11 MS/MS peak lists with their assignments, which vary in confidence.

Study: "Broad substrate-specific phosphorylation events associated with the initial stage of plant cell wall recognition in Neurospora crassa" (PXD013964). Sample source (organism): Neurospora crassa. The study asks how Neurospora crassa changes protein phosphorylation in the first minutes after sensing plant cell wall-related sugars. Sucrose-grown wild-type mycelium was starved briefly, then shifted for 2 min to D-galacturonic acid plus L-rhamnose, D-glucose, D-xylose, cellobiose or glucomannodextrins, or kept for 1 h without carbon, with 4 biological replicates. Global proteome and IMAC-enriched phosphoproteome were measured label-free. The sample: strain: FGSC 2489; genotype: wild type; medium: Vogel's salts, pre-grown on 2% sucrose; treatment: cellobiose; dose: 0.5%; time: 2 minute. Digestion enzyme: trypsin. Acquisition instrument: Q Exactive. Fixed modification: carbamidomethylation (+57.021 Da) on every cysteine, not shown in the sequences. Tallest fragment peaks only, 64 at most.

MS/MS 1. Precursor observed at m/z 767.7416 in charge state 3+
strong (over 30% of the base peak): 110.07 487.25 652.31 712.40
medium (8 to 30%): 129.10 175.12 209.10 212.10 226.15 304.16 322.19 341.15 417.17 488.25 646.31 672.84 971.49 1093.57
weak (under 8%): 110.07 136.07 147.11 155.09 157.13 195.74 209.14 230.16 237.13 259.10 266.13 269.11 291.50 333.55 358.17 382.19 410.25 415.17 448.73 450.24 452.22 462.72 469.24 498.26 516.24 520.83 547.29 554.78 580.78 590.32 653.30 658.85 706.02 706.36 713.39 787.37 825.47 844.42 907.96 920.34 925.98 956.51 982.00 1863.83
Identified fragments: 110.07 -> imm H; 129.10 -> y1-H2O; 147.11 -> y1; 157.13 -> a2; 209.10 -> int AH; 209.14 -> int HV-CO; 212.10 -> int PN; 226.15 -> int PK; 237.13 -> int HV; 269.11 -> int HM; 322.19 -> b3; 382.19 -> int HMI; 450.24 -> b4; 469.24 -> y4-H2O; 487.25 -> y4; 547.29 -> y9++; 554.78 -> b10++; 672.84 -> b12++; 712.40 -> y6; 825.47 -> y7; 925.98 -> y16++; 956.51 -> y8; 971.49 -> b9; 1093.57 -> y9
Peptide call: LAHQEVGHVHVHMIPKPNEK isolated at M+1, probability 0.90

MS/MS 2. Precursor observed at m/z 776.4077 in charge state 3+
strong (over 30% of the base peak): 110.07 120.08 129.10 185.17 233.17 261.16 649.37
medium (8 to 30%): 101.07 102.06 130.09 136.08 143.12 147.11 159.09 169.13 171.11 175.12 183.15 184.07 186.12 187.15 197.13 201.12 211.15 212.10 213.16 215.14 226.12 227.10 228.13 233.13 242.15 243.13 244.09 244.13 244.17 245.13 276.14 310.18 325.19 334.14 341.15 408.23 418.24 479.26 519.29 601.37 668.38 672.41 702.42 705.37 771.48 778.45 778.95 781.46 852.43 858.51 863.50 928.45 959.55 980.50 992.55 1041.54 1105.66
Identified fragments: 101.07 -> imm Q; 102.06 -> imm E; 120.08 -> imm F; 129.10 -> y1-H2O; 130.09 -> y1-NH3; 147.11 -> y1; 233.17 -> a2; 242.15 -> int GIA; 244.09 -> int DAG; 244.13 -> y2-NH3; 261.16 -> b2; 325.19 -> y6++; 334.14 -> int DFA; 408.23 -> y3; 479.26 -> y4; 649.37 -> y6; 863.50 -> y8; 992.55 -> y9
Peptide call: IFQDAGAGKDFALETIGIAFNK isolated at M+1, probability 0.90

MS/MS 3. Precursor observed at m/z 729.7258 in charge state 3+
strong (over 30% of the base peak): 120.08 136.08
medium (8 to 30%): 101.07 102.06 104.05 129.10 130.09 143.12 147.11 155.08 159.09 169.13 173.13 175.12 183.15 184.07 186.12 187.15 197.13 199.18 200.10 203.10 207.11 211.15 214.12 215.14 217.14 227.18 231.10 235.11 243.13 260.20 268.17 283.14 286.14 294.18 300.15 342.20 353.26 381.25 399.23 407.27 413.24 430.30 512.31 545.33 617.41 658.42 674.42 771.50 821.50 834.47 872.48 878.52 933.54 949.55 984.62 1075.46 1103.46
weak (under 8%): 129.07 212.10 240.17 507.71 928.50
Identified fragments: 104.05 -> imm M; 120.08 -> imm F; 129.10 -> y1-H2O; 130.09 -> y1-NH3; 136.08 -> imm Y; 147.11 -> y1; 217.14 -> a2; 268.17 -> int GPI; 294.18 -> y2; 381.25 -> int GPIL; 407.27 -> y3; 617.41 -> y5; 674.42 -> y6; 821.50 -> y7; 878.52 -> y8; 928.50 -> b9; 949.55 -> y9
Peptide call: MLKNE[+14.0157]GIGAFYAGFGPILFK, probability 0.35

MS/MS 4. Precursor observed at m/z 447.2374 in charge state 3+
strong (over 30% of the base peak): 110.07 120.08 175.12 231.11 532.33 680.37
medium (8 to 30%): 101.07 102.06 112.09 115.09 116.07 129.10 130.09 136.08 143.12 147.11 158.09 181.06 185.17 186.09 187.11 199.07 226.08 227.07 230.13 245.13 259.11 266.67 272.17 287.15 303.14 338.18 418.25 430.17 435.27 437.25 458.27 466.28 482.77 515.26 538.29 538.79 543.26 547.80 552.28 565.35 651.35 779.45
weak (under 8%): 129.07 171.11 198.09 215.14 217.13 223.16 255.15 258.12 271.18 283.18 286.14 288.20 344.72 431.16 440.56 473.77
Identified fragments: 101.07 -> imm Q; 112.09 -> imm R-NH3; 136.08 -> imm Y; 158.09 -> y1-NH3; 175.12 -> y1; 283.18 -> y4++; 338.18 -> y2; 466.28 -> y3; 565.35 -> y4
Peptide call: KVQGPPS[+79.9663]VKYR isolated at M+1, probability 0.55

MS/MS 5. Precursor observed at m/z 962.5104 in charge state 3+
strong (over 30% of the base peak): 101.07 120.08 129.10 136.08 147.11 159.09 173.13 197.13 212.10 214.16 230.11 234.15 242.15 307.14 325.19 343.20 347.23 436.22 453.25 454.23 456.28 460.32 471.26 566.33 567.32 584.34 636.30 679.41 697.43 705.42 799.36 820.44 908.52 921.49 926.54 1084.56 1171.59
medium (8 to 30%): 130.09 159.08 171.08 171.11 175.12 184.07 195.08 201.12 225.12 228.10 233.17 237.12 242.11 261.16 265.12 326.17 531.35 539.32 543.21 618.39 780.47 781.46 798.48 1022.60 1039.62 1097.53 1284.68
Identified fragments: 101.07 -> a1; 129.10 -> y1-H2O; 130.09 -> y1-NH3; 136.08 -> imm Y; 147.11 -> y1; 159.08 -> int SA; 173.13 -> int SL-CO; 201.12 -> int SL; 212.10 -> int TQ-H2O; 214.16 -> a2; 225.12 -> b2-NH3; 230.11 -> int TQ; 234.15 -> y2; 237.12 -> int YT-CO; 242.15 -> b2; 265.12 -> int YT; 325.19 -> b3-H2O; 326.17 -> b3-NH3; 343.20 -> b3; 347.23 -> y3; 453.25 -> b4-H2O; 454.23 -> b4-NH3; 456.28 -> int LTQI; 460.32 -> y4; 471.26 -> b4; 531.35 -> y5; 566.33 -> b5-H2O; 567.32 -> b5-NH3; 584.34 -> b5; 618.39 -> y6; 679.41 -> b6-H2O; 697.43 -> b6; 705.42 -> y7; 780.47 -> b7-H2O; 798.48 -> b7; 820.44 -> y8; 908.52 -> b8-H2O; 921.49 -> y9; 926.54 -> b8; 1022.60 -> b9-NH3; 1039.62 -> b9; 1084.56 -> y10; 1171.59 -> y11; 1284.68 -> y12
Peptide call: QLTQILTQLQTSASSLSYTDSSALLSK isolated at M+1, probability 0.98

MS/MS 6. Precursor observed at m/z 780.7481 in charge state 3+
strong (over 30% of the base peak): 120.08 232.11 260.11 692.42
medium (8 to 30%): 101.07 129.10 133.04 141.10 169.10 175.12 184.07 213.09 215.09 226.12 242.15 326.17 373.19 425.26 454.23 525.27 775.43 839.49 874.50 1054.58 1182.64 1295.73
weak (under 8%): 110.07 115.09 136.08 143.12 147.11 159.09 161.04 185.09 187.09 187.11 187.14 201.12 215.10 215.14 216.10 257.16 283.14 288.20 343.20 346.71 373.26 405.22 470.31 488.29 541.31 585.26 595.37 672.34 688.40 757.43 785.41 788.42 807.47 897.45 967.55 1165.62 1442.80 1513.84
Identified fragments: 101.07 -> imm Q; 110.07 -> imm H; 120.08 -> imm F; 133.04 -> a1; 175.12 -> y1; 185.09 -> int PD-CO; 213.09 -> int PD; 216.10 -> int QS; 232.11 -> a2; 242.15 -> int LQ; 260.11 -> b2; 288.20 -> y2; 326.17 -> int LPD; 346.71 -> y6++; 373.19 -> b3; 405.22 -> int PGLH; 425.26 -> y3; 454.23 -> int PDLQ; 525.27 -> int PDLQA; 595.37 -> y5; 672.34 -> int PDLQAF; 692.42 -> y6; 839.49 -> y7; 897.45 -> b8; 967.55 -> y8; 1054.58 -> y9; 1165.62 -> y10-NH3; 1182.64 -> y10; 1295.73 -> y11; 1442.80 -> y12; 1513.84 -> y13
Peptide call: CVLPDLQAFLQSQFPGLHIR isolated at M+1, probability 0.90

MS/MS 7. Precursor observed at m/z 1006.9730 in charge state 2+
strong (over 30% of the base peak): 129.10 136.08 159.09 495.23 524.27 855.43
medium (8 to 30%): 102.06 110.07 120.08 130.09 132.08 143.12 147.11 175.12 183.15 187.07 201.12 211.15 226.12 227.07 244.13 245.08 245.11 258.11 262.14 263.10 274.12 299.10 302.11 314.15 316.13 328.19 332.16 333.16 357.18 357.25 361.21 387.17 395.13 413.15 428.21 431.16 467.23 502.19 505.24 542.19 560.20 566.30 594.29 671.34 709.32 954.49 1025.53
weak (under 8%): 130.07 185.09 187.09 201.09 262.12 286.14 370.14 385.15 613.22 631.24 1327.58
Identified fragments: 102.06 -> a1; 120.08 -> imm F; 129.10 -> y1-H2O; 130.09 -> y1-NH3; 136.08 -> imm Y; 147.11 -> y1; 159.09 -> imm W; 185.09 -> int PS; 187.07 -> int AD; 201.09 -> int EA; 227.07 -> b2-H2O; 244.13 -> y2-H2O; 245.08 -> b2; 245.11 -> y2-NH3; 258.11 -> int AAD; 262.14 -> y2; 274.12 -> int DW-CO; 286.14 -> int DAV; 302.11 -> int DW; 314.15 -> int PSF-H2O; 316.13 -> int WE; 332.16 -> int PSF; 357.18 -> int ADAV; 361.21 -> y3; 387.17 -> int WEA; 413.15 -> b3-H2O; 431.16 -> b3; 495.23 -> int PSFY; 502.19 -> int DWEA; 524.27 -> y4; 542.19 -> b4-H2O; 560.20 -> b4; 594.29 -> int PSFYV; 613.22 -> b5-H2O; 631.24 -> b5; 671.34 -> y5; 709.32 -> int PSFYVD; 855.43 -> y7; 954.49 -> y8; 1025.53 -> y9
Peptide call: EDWEAADAVAVPSFYVDK isolated at M+1, probability 0.99

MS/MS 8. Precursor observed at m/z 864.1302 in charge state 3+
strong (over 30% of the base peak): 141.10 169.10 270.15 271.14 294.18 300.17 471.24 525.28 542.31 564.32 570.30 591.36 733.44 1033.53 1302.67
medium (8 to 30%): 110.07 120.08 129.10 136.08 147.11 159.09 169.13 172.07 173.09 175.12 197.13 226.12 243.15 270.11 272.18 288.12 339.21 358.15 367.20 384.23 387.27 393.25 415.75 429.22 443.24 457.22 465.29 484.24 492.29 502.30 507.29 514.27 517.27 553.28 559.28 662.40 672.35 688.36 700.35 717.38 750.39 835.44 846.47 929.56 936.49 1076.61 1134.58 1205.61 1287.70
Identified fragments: 110.07 -> imm H; 120.08 -> imm F; 175.12 -> y1; 270.11 -> int ATD-H2O; 270.15 -> int PAT; 288.12 -> int ATD; 339.21 -> int VAAP; 367.20 -> int PATP; 387.27 -> y3; 415.75 -> b8++; 465.29 -> b9++; 484.24 -> int PVATD; 492.29 -> b4; 502.30 -> y4; 517.27 -> y9++; 542.31 -> b11-H2O++; 559.28 -> y10-NH3++; 591.36 -> b5; 662.40 -> b6; 688.36 -> y6; 733.44 -> b7; 835.44 -> y7; 929.56 -> b9; 936.49 -> y8; 1033.53 -> y9; 1134.58 -> y10; 1205.61 -> y11; 1287.70 -> b13; 1302.67 -> y12
Peptide call: ILQHVAAPVATDAPATPTFGEDLVR isolated at M+1, probability 0.99

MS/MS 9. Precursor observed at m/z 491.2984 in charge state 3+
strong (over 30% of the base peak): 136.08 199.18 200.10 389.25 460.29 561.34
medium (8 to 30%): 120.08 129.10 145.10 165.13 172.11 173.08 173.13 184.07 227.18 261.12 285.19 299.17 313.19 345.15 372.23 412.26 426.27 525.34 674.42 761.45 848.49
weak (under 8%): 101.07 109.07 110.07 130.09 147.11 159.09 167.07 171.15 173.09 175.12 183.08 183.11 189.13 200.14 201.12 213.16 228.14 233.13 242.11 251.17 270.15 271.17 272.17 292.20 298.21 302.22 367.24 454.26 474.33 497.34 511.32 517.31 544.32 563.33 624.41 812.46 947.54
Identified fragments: 101.07 -> imm Q; 145.10 -> int TA-CO; 172.11 -> y1-NH3; 173.09 -> int TA; 173.13 -> int SI-CO; 183.11 -> int SI-H2O; 189.13 -> y1; 199.18 -> a2; 200.10 -> int AQ; 200.14 -> int QV-CO; 201.12 -> int SI; 227.18 -> b2; 228.14 -> int QV; 272.17 -> y5-H2O++; 285.19 -> y2-NH3; 298.21 -> b3; 299.17 -> int AQV; 302.22 -> y2; 313.19 -> int IAQ; 372.23 -> y3-NH3; 389.25 -> y3; 412.26 -> int IAQV; 426.27 -> b4; 460.29 -> y4; 497.34 -> a5; 525.34 -> b5; 544.32 -> y5-NH3; 561.34 -> y5; 624.41 -> b6; 674.42 -> y6; 761.45 -> y7; 848.49 -> y8; 947.54 -> y9
Peptide call: LIAQVVSSITASLR[+14.0157], probability 0.90

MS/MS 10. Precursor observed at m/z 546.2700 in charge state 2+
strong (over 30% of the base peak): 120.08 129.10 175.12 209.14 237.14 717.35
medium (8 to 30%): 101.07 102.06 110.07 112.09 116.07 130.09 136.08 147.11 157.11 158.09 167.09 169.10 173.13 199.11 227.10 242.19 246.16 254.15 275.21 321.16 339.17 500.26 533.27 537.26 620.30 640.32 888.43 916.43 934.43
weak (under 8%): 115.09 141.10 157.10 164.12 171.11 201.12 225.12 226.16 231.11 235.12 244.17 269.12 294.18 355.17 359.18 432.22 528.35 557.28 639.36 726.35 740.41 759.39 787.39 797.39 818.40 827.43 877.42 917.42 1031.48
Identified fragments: 102.06 -> imm E; 112.09 -> imm R-NH3; 120.08 -> imm F; 157.11 -> y1-H2O; 158.09 -> y1-NH3; 175.12 -> y1; 269.12 -> int GPN; 537.26 -> precursor-NH3++; 640.32 -> b6; 759.39 -> a7; 787.39 -> b7; 877.42 -> y7; 888.43 -> a8; 916.43 -> b8; 917.42 -> y8-NH3; 934.43 -> y8
Peptide call: RGPNTNFER isolated at M+1, probability 0.99

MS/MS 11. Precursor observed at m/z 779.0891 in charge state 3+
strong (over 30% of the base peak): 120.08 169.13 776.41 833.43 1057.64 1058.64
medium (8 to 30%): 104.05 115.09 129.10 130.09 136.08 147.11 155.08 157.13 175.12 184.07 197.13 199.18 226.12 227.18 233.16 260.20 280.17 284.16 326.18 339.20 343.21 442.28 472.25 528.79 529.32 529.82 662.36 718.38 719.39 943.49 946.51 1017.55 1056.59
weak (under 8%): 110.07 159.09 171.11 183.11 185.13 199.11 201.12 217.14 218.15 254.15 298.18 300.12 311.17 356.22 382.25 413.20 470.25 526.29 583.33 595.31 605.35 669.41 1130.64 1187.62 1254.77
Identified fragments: 104.05 -> imm M; 120.08 -> imm F; 136.08 -> imm Y; 157.13 -> int IA-CO; 169.13 -> int VP-CO; 171.11 -> int IG; 175.12 -> y1; 185.13 -> int IA; 197.13 -> int VP; 199.18 -> a2; 226.12 -> int PQ; 227.18 -> b2; 326.18 -> y3-NH3; 339.20 -> int PQL; 343.21 -> y3; 356.22 -> b3; 442.28 -> y4; 605.35 -> y5; 662.36 -> y6; 718.38 -> b6; 719.39 -> y7; 776.41 -> y8; 833.43 -> y9; 943.49 -> b8; 946.51 -> y10; 1017.55 -> y11; 1130.64 -> y12
Peptide call: ILETFNPQLM[+15.9949]IAIGGGGYVPAR isolated at M+2, probability 0.99